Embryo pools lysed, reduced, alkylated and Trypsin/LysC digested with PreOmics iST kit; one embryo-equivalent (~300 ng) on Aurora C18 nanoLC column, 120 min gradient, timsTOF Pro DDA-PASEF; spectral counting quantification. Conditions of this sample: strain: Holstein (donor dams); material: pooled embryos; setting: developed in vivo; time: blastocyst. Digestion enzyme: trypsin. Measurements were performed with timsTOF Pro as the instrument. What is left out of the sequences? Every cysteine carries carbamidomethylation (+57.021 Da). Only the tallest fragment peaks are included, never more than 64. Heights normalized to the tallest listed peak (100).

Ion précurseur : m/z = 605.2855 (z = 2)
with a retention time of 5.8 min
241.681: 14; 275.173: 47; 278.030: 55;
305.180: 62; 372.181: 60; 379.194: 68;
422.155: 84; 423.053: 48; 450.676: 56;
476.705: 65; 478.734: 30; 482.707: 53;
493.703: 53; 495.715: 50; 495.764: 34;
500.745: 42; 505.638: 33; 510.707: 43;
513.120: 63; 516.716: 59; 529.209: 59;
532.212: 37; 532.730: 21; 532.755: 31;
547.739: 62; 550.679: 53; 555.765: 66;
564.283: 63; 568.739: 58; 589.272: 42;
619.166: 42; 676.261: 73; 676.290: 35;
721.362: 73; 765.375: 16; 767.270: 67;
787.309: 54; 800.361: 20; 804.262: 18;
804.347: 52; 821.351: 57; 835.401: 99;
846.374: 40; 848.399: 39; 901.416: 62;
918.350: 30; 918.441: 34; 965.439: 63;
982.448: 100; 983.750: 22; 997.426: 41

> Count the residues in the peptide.
Residue count: 10.

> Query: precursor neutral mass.
From (m/z − 1.00728) × 2 we get 1208.556 Da.

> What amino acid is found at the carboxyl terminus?
Lysine (K)

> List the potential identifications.
- QVM(+15.99)NGFQNQK | 99%

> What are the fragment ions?
275.173 y2 | 372.181 y3-NH3 | 529.209 b5-NH3 | 532.755 y9-NH3²⁺ | 721.362 y6 | 804.347 b7-NH3 | 821.351 b7 | 835.401 y7 | 918.441 y8-CH4SO | 982.448 y8